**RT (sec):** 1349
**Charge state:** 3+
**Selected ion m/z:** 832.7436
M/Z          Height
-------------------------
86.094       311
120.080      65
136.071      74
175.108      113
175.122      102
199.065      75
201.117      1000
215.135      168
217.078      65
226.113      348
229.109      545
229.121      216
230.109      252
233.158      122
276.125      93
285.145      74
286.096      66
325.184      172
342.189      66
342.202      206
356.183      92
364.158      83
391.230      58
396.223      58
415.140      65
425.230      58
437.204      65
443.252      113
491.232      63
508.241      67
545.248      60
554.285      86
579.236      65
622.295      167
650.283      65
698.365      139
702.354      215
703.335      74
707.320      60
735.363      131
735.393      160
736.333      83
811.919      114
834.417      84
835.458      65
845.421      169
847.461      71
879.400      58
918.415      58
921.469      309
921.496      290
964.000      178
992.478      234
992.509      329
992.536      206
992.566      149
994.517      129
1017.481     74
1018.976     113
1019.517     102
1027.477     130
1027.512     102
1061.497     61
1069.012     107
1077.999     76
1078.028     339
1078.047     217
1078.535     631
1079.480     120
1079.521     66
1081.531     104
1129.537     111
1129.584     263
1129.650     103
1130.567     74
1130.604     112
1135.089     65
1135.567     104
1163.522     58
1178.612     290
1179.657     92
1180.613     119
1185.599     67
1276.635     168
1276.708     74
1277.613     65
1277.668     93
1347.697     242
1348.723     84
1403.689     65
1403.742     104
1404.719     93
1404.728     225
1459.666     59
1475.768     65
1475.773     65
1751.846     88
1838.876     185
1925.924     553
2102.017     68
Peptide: DLITQSSEFQAFHASVLNAFDR (prob. 0.99)
PTMs: none
Calculated mass: 2495.2081 Da
Precursor error: +0.3 ppm
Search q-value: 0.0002
Measured neutral mass: 2495.209 Da
Identified fragments: y19(2+) iso1 1078.535 | y17 1925.924 | y19(2+) 1078.028 | y9 992.509 | imm(L/I) 86.094 | y8 921.469 | y10 1129.584 | y12 1347.697 | b2 229.121 | b3 342.202 | y16 1838.876 | y11 1276.635 | y5 622.295 | y6 735.393 | y18(2+) 1027.477 | y14(2+) 811.919 | y18-NH3(2+) 1018.976 | b4 443.252 | y19-H2O(2+) 1069.012 | y1 175.122 | y15 1751.846 | b5-NH3 554.285 | imm(F) 120.080 | y13 1475.768 | y4-NH3 491.232

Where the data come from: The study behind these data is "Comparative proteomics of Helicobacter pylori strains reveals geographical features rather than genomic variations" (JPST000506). Sample conditions: organism: Helicobacter pylori. Proteins were digested with trypsin.